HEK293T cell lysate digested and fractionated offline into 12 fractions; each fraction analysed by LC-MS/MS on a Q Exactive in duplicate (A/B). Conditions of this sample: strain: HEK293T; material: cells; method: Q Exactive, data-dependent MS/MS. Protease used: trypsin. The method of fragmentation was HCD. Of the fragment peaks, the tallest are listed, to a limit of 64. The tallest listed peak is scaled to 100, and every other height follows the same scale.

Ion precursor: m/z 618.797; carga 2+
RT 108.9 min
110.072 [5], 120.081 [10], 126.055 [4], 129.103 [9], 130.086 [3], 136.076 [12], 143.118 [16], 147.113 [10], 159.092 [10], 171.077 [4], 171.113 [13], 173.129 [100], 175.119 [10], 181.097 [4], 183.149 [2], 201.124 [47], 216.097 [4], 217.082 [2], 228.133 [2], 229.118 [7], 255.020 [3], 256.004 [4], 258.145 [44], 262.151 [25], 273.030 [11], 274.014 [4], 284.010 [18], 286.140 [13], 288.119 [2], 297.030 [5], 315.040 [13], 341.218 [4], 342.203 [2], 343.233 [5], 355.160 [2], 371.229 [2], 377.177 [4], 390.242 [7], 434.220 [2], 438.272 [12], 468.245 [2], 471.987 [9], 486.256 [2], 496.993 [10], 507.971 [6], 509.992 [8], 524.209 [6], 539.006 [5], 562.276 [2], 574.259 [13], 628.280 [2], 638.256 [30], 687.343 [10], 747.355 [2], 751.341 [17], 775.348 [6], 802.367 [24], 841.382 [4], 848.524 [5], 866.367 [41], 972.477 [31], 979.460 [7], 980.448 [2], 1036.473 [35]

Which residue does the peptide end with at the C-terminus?
Residue: arginine (R).

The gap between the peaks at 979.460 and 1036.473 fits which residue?
With a residue mass of 57.021, glycine (G) matches the gap of 57.013.

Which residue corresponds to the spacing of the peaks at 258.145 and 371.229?
The gap is 113.084, which matches leucine or isoleucine (L/I), residue mass 113.084.

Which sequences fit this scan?
SLGLDINM(ox)DSR, 0.99

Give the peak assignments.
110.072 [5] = unassigned, 120.081 [10] = unassigned, 126.055 [4] = unassigned, 129.103 [9] = unassigned, 130.086 [3] = unassigned, 136.076 [12] = unassigned, 143.118 [16] = int(LG-CO), 147.113 [10] = unassigned, 159.092 [10] = unassigned, 171.077 [4] = unassigned, 171.113 [13] = int(LG), 173.129 [100] = a2, 175.119 [10] = y1, 181.097 [4] = unassigned, 183.149 [2] = unassigned, 201.124 [47] = b2, 216.097 [4] = unassigned, 217.082 [2] = unassigned, 228.133 [2] = int(IN), 229.118 [7] = int(LD), 255.020 [3] = unassigned, 256.004 [4] = unassigned, 258.145 [44] = b3, 262.151 [25] = y2, 273.030 [11] = unassigned, 274.014 [4] = unassigned, 284.010 [18] = unassigned, 286.140 [13] = int(GLD), 288.119 [2] = unassigned, 297.030 [5] = unassigned, 315.040 [13] = unassigned, 341.218 [4] = unassigned, 342.203 [2] = int(LDI), 343.233 [5] = a4, 355.160 [2] = unassigned, 371.229 [2] = b4, 377.177 [4] = y3, 390.242 [7] = unassigned, 434.220 [2] = unassigned, 438.272 [12] = unassigned, 468.245 [2] = b5-H2O, 471.987 [9] = unassigned, 486.256 [2] = b5, 496.993 [10] = unassigned, 507.971 [6] = unassigned, 509.992 [8] = unassigned, 524.209 [6] = y4, 539.006 [5] = unassigned, 562.276 [2] = unassigned, 574.259 [13] = y5-CH4SO, 628.280 [2] = unassigned, 638.256 [30] = y5, 687.343 [10] = y6-CH4SO, 747.355 [2] = unassigned, 751.341 [17] = y6, 775.348 [6] = unassigned, 802.367 [24] = y7-CH4SO, 841.382 [4] = unassigned, 848.524 [5] = unassigned, 866.367 [41] = y7, 972.477 [31] = y9-CH4SO, 979.460 [7] = y8, 980.448 [2] = unassigned, 1036.473 [35] = y9

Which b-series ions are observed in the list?
b2, b3, b4 and b5.

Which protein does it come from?
Centromere protein N (CENPN, Q96H22), residues 226 to 236.

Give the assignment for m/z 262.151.
The ion at m/z 262.151 is y2, corresponding to the last 2 residues (SR), charge 1+.